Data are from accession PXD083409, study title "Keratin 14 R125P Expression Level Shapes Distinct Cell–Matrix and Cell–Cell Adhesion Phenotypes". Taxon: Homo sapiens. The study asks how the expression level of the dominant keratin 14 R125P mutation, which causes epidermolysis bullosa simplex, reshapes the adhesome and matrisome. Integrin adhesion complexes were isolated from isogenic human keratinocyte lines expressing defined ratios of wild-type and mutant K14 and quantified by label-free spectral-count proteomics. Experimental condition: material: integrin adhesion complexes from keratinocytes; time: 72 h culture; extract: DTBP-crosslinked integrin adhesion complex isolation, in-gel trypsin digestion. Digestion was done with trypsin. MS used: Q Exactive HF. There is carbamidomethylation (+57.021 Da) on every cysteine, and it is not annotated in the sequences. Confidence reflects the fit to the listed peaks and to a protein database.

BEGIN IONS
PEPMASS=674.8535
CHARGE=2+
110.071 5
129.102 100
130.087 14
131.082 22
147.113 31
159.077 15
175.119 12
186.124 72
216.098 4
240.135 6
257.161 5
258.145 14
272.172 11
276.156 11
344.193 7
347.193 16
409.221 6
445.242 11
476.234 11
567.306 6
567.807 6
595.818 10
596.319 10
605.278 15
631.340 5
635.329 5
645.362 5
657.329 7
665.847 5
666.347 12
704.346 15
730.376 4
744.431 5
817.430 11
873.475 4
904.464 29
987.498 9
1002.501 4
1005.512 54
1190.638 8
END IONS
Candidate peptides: {"SAGKTSLVEEAEK": 0.99}
Modified residues: none; Chemical formula: C56H97N15O23; Matched intensity: 89%; Species: Homo sapiens; Neutral mass: 1347.692 Da; Order not shown by the fragments: none
Matched peaks: 147.11 (y1), 276.16 (y2), 347.19 (y3), 476.23 (y4), 605.28 (y5), 704.35 (y6), 817.43 (y7), 409.22 (y7^2), 904.46 (y8), 1005.51 (y9), 567.31 (y10^2), 1190.64 (y11), 595.82 (y11^2), 631.34 (y12^2), 159.08 (b2), 216.10 (b3), 344.19 (b4), 445.24 (b5), 645.36 (b7), 744.43 (b8), 873.48 (b9), 129.10 (y1-H2O), 130.09 (y1-NH3), 258.15 (y2-H2O), 987.50 (y9-H2O), 131.08 (a2), 665.85 (precursor-H2O^2), 186.12 (int GK), 257.16 (int AGK), 567.81 (y10^2+i), 596.32 (y11^2+i)